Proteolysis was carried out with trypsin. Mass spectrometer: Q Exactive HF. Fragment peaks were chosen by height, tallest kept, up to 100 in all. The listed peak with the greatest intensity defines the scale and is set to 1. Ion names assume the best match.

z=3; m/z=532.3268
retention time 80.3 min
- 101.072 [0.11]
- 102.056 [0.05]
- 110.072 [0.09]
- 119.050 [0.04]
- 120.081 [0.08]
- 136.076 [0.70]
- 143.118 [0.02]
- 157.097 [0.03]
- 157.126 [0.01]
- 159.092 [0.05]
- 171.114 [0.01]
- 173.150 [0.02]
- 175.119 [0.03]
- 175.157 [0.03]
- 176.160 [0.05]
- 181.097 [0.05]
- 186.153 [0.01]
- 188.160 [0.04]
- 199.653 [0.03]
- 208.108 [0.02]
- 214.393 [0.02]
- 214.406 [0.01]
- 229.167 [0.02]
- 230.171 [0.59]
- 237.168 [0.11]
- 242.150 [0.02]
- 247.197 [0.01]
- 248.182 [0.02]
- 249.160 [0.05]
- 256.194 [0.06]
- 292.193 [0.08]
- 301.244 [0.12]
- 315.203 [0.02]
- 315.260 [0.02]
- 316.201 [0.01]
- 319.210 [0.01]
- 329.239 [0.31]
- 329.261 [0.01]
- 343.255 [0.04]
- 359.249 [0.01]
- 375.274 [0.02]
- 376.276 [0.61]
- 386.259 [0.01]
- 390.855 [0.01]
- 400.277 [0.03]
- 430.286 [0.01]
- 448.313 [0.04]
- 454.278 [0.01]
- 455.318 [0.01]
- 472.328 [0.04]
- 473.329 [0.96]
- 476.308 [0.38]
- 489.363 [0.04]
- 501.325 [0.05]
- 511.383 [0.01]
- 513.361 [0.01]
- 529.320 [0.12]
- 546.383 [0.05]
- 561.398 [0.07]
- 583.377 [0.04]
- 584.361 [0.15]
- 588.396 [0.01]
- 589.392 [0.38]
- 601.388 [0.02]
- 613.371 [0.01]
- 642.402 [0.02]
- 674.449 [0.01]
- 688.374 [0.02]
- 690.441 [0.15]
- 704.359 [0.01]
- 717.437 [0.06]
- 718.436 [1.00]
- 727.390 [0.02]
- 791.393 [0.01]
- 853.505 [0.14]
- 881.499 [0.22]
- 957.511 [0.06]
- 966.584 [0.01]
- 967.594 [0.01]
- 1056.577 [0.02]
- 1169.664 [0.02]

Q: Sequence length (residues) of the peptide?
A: 9 amino acid residues.

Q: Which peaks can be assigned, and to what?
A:
101.072 → Imm-Q
102.056 → Imm-E
120.081 → Imm-F
136.076 → Imm-Y
230.171 → cleaved tag
237.168 → y2²⁺
242.150 → internal IQ
301.244 → a1
329.239 → b1
359.249 → y1-NH3
376.276 → y1
448.313 → a2
455.318 → y2-H2O
473.329 → y2
476.308 → b2
561.398 → a3
583.377 → y3-H2O
584.361 → y3-NH3
589.392 → b3
601.388 → y3
690.441 → a4
718.436 → b4
853.505 → a5
881.499 → b5

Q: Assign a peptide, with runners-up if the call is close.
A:
1. (tmt)-VFLEYIQPK(tmt)	0.99

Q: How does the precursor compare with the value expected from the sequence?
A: With a calculated m/z of 532.3251, the error comes to +3.1 ppm.

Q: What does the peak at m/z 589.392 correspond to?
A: Ion: b3. m/z: 589.392. Corresponds to the first 3 residues (VFL), charge 1+.

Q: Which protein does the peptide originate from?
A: Ubiquitin conjugation factor E4 A (Ube4a, E9Q735), residues 309 to 317.